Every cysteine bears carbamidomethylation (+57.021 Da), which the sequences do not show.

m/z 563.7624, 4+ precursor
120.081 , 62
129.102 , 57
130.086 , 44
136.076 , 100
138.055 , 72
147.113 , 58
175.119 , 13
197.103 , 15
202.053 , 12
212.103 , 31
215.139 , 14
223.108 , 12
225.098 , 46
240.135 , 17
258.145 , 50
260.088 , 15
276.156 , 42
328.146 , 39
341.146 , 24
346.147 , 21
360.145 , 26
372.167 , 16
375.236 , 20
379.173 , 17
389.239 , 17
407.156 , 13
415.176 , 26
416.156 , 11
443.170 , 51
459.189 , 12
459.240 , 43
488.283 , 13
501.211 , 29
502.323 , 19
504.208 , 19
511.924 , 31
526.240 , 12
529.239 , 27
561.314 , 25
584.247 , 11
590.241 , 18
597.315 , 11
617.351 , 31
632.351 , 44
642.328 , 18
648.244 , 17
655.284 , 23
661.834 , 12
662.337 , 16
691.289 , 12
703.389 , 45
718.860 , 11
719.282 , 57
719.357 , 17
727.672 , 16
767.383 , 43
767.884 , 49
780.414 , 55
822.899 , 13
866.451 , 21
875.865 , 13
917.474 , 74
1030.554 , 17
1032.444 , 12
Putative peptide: AM[+15.9949]SHFEPNEYIHYDLLEK (almost certain)
Mods: oxidation on M2 | Chemical formula: C102H146N24O32S | Calculated monoisotopic mass: 2251.0256 Da | Explained intensity: 76% | Protein match: Aconitate hydratase, mitochondrial (ACO2, Q99798) | Observed mass: 2251.020 Da | Order taken from the database: M2-H4
Fragment ions: 136.076 [Y immonium], 917.474 [y7], 120.081 [F immonium], 147.113 [y1], 719.282 [b6], 129.102 [y1-H2O], 780.414 [y6], 443.170 [b4], 258.145 [y2-H2O], 767.884 [y12++ isotope], 225.098 [SH internal], 130.086 [y1-NH3], 459.240 [y7++], 767.383 [y12++], 276.156 [y2], 617.351 [y5], 212.103 [PN internal], 511.924 [y12+++], 501.211 [SHFE internal], 529.239 [IHYD internal], 360.145 [b6++], 415.176 [a4], 341.146 [EPN internal], 655.284 [b6-CH4SO], 504.208 [PNEY internal], 502.323 [y4], 590.241 [b5], 389.239 [y3], 1030.554 [y8], 379.173 [b4-CH4SO], 719.357 [y11++ isotope], 662.337 [y10++ isotope], 727.672 [y17+++], 372.167 [SHF internal], 197.103 [SH-CO internal], 407.156 [NEY internal], 875.865 [b14++], 822.899 [y13-H2O++], 526.240 [b5-CH4SO], 691.289 [a6], 661.834 [y10++], 416.156 [HYD internal], 584.247 [b14+++], 597.315 [y9++], 718.860 [y11++]

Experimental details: The sample material stems from Homo sapiens. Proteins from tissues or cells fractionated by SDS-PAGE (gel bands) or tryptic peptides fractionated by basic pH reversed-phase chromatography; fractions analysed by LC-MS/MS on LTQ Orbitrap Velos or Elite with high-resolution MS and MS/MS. Sample details: clinical group: histologically normal; time: fetal; material: liver; extract: basic reversed-phase peptide fractionation; method: basic reversed-phase fractionation, LTQ Orbitrap Elite; fraction: 11. How were the ions fragmented? By HCD.